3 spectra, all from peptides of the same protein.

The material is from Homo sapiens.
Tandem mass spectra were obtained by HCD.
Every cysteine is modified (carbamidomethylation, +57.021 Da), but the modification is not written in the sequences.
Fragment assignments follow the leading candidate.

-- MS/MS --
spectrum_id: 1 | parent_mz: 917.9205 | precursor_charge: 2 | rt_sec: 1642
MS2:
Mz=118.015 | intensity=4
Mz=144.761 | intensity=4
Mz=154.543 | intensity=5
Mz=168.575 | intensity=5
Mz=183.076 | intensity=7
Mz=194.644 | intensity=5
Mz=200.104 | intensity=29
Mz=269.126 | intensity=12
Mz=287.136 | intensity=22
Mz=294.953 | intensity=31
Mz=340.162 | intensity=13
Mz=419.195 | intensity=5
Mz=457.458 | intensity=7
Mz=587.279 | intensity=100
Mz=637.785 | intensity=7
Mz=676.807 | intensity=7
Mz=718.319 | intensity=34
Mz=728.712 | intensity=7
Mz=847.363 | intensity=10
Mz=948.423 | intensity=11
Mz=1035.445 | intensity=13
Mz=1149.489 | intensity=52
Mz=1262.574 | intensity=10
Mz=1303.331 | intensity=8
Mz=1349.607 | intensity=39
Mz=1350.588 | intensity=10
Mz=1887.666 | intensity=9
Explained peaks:
- 419.195: y3 +RED
- 587.279: y5 +PA
- 718.319: y6 +M
- 847.363: y7 +E
- 1035.445: y9 +ST
- 1149.489: y10 +N
- 1262.574: y11 +I
- 1349.607: y12 +S
- 200.104: b2 +AQ
- 287.136: b3 +S
- 183.076: b2-17
- 269.126: b3-18
- 340.162: b4-18
Match: AQSAQSINSTEMPARED - 0.99

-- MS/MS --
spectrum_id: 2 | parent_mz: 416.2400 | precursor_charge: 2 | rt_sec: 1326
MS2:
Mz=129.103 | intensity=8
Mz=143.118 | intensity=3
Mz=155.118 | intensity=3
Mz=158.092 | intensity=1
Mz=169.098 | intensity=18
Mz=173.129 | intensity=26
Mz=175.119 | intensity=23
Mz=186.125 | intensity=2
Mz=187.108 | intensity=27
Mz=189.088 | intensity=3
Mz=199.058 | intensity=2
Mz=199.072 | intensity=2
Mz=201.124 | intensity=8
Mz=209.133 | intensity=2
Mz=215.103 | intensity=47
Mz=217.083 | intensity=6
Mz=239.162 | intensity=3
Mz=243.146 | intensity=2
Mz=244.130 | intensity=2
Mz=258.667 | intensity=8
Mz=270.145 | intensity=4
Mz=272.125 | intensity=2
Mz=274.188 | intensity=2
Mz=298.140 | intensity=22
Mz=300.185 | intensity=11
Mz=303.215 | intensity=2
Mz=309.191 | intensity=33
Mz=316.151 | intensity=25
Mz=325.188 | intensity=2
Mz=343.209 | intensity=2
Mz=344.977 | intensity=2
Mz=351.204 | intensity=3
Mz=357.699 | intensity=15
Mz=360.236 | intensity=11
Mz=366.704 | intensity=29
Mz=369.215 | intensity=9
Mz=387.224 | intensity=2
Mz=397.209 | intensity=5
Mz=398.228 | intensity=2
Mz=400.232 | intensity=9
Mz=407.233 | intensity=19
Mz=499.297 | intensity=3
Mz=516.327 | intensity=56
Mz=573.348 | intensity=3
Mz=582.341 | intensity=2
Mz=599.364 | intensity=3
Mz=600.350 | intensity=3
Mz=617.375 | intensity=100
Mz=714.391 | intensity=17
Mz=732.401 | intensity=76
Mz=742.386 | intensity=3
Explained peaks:
- 175.119: y1 +R
- 303.215: y2 +K
- 360.236: y3 +G
- 209.133: y4^2 +G
- 516.327: y5 +V
- 258.667: y5^2
- 617.375: y6 +T
- 309.191: y6^2
- 732.401: y7 +D
- 366.704: y7^2
- 215.103: b2 +VD
- 316.151: b3 +T
- 158.092: y1-17
- 343.209: y3-17
- 400.232: y4-17
- 499.297: y5-17
- 599.364: y6-18
- 600.350: y6-17
- 300.185: y6-18^2
- 714.391: y7-18
- 357.699: y7-18^2
- 298.140: b3-18
- 397.209: b4-18
- 187.108: a2
- 407.233: precursor-18^2
- 173.129: TV-28 internal
- 186.125: GK internal
- 189.088: DT-28 internal
- 199.072: DT-18 internal
- 201.124: TV internal
- 217.083: DT internal
- 243.146: GGK internal
Match: VDTVGGKR - 0.99

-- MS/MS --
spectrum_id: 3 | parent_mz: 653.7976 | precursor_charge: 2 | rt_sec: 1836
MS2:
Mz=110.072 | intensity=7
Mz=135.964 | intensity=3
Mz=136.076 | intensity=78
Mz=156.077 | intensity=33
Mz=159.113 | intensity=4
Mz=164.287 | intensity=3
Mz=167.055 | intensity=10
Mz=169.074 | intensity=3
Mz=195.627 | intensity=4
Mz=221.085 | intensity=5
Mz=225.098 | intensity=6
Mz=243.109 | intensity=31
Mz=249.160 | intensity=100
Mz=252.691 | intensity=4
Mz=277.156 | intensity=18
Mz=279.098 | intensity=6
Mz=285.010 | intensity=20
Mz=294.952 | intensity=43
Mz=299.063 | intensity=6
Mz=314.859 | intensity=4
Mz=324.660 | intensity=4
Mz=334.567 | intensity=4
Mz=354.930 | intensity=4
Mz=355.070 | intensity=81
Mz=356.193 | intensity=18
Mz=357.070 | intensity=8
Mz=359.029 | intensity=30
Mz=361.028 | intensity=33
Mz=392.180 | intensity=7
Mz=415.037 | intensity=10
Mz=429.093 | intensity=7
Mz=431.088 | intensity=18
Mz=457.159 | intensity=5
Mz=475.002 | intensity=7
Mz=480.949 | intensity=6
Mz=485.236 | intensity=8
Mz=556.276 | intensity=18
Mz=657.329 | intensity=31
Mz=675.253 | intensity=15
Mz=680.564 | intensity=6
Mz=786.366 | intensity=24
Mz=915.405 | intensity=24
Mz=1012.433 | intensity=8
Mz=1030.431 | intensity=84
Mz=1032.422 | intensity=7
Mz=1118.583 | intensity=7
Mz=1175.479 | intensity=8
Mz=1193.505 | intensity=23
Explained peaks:
- 156.077: y1 +H
- 243.109: y2 +S
- 356.193: y3 +L
- 485.236: y4 +E
- 556.276: y5 +A
- 657.329: y6 +T
- 786.366: y7 +E
- 915.405: y8 +E
- 1030.431: y9 +D
- 1193.505: y10 +Y
- 277.156: b2 +IY
- 392.180: b3 +D
- 225.098: y2-18
- 1012.433: y9-18
- 1175.479: y10-18
- 249.160: a2
- 279.098: YD internal
- 110.072: immonium H
- 136.076: immonium Y
Match: IYDEETAELSH - 0.99

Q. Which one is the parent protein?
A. LON peptidase N-terminal domain and RING finger protein 1 (LONRF1, Q17RB8).

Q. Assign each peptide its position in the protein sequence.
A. AQSAQSINSTEMPARED (390-406), IYDEETAELSH (553-563), VDTVGGKR (639-646).

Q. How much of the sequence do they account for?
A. 5% of the protein: 36 of 773 residues.